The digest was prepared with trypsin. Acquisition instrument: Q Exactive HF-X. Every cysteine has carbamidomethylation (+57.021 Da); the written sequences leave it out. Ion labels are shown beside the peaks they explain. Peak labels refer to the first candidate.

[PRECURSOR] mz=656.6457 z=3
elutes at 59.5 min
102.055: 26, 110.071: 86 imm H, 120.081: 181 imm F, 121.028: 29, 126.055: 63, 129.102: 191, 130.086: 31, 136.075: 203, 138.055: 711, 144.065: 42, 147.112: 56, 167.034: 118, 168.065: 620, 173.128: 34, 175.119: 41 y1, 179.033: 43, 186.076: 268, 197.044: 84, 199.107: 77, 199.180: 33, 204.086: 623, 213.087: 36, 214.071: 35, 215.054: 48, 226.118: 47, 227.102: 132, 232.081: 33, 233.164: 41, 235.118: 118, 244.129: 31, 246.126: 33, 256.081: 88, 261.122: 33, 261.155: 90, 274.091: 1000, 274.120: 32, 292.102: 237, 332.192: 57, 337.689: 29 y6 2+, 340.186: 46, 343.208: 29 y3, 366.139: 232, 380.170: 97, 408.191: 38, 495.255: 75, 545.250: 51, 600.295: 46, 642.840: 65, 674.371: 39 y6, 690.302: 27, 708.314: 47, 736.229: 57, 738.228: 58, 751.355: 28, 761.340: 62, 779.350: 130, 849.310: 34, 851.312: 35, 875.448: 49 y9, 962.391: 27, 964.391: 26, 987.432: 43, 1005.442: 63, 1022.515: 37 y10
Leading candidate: DDDTLLCLFGGSPPHPAR (confidence 0.90)
Mods: only the fixed ones
Precursor mass error: -2.8 ppm
Intensity explained: 7%
Cleavages seen: 5 of 17
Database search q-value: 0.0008